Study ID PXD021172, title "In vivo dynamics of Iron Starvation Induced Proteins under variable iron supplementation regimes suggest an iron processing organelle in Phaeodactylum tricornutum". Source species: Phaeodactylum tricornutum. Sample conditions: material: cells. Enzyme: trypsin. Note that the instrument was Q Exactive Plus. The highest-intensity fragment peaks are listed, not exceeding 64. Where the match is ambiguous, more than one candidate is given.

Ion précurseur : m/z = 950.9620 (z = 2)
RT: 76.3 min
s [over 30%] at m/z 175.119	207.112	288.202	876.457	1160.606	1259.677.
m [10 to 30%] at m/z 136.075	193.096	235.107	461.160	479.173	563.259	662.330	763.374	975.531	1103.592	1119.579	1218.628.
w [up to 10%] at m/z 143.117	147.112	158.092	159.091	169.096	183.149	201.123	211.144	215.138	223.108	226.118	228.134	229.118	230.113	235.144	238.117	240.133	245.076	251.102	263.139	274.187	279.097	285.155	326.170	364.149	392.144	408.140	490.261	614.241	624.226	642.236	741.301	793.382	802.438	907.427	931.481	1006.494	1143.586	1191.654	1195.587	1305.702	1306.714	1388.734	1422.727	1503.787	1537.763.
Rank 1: SFEDYVGQVLTVC[+57.0215]DLR [very strong]
Elemental formula: C83H129N21O28S
Intensity explained: 78%
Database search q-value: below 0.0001
Source protein: SET domain-containing protein (PHATRDRAFT_42606, B7FNW8)
Residues: 543-558
Species: Phaeodactylum tricornutum
Precursor neutral mass: 1899.909 Da
Order taken from the database: C13-D14
Annotated peaks: 1160.606 is y(10), 288.202 is y(2), 876.457 is y(7), 207.112 is a(2), 1259.677 is y(11), 175.119 is y(1), 235.107 is b(2), 763.374 is y(6), 136.075 is Y immonium, 975.531 is y(8), 563.259 is y(4), 479.173 is b(4), 662.330 is y(5), 1103.592 is y(9), 461.160 is b(4)-H2O, 642.236 is b(5), 907.427 is y(15)²⁺, 624.226 is b(5)-H2O, 1143.586 is y(10)-NH3, 1422.727 is y(12), 614.241 is a(5), 1537.763 is y(13), 201.123 is int(TV), 245.076 is int(ED), 392.144 is int(FED), 263.139 is int(YV), 364.149 is b(3), 279.097 is int(DY), 285.155 is int(VGQ), 741.301 is b(6), 408.140 is int(EDY), 235.144 is int(YV-CO), 158.092 is y(1)-NH3, 251.102 is int(DY-CO), 229.118 is int(DL), 228.134 is int(QV), 215.138 is int(LT)